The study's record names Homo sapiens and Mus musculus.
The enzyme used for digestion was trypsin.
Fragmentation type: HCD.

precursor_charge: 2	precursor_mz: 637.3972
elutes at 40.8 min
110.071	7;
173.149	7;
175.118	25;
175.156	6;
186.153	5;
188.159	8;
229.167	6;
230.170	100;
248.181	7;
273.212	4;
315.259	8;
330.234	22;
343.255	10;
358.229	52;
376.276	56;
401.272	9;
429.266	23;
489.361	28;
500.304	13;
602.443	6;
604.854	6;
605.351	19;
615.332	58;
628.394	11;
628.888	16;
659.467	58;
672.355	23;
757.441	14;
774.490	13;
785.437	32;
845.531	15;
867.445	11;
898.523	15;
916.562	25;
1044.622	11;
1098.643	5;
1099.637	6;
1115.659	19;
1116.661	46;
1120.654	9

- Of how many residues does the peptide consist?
  The peptide has 8 residues.

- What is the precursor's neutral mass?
  M = (m/z − 1.00728) × 2 = 1272.780 Da.

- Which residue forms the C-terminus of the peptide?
  K (lysine).

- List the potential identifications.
  (tmt)-QAADGIIK(tmt) (prob. 99%)

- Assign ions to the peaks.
  - intact tag, 230.170
- b4, 615.332
- y4, 659.467
- y1, 376.276
- b1, 358.229
- b6, 785.437
- y2, 489.361
- y7, 916.562
- b5, 672.355
- b2, 429.266
- y4(2+), 330.234
- parent-NH3(2+), 628.888
- b7, 898.523
- y6, 845.531
- a6, 757.441
- b3, 500.304
- y5, 774.490
- parent-H2O(2+), 628.394
- a2, 401.272
- y3, 602.443

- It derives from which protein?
  Intraflagellar transport protein 74 homolog (Ift74, Q8BKE9, Mus musculus), residues 213 to 220.